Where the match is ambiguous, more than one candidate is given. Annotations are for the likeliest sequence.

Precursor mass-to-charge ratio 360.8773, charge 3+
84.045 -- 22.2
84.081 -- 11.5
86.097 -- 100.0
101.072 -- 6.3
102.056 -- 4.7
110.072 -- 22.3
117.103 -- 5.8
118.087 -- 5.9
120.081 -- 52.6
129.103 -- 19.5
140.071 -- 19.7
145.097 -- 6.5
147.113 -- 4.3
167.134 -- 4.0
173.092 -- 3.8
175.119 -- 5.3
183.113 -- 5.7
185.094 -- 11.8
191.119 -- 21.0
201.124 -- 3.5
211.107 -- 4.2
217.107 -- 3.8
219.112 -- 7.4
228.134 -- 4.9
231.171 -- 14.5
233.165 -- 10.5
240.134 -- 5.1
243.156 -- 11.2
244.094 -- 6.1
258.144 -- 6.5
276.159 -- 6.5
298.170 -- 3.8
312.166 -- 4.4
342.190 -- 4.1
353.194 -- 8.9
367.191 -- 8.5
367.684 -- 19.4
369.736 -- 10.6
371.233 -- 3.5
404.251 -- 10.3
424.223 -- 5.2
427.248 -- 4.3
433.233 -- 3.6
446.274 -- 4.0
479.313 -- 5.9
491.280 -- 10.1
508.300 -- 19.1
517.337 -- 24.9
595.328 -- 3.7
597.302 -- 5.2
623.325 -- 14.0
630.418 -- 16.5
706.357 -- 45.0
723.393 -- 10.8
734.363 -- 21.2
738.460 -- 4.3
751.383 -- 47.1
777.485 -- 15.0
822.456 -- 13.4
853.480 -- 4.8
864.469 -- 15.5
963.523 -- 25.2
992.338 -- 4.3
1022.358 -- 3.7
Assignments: 118.087 is y1+ +V, 231.171 is y2+ +L, 738.460 is y6+, 369.736 is y6++, 853.480 is y7+ +D, 427.248 is y7++, 491.280 is y8++ +Q, 228.134 is b2+ +VQ, 963.523 is b8+, 211.107 is b2-NH3+, 508.300 is internal TRIH, 84.045 is imm Q-NH3, 86.097 is imm L/I, 101.072 is imm Q, 110.072 is imm H
Peptide call: VQDTRIHLV (98%)
Modifications: none
Formula: C47H81N15O14
Theoretical neutral mass: 1079.6087 Da
Backbone bonds with an ion: 5 of 8
Neutral mass: 1079.610 Da
Residues whose order the peaks leave open: T4-H7

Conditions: organism=Homo sapiens. Experimental condition: extract: MHC class I immunoprecipitated peptides. Proteolytic digestion was not part of the sample preparation. Which instrument? orbitrap.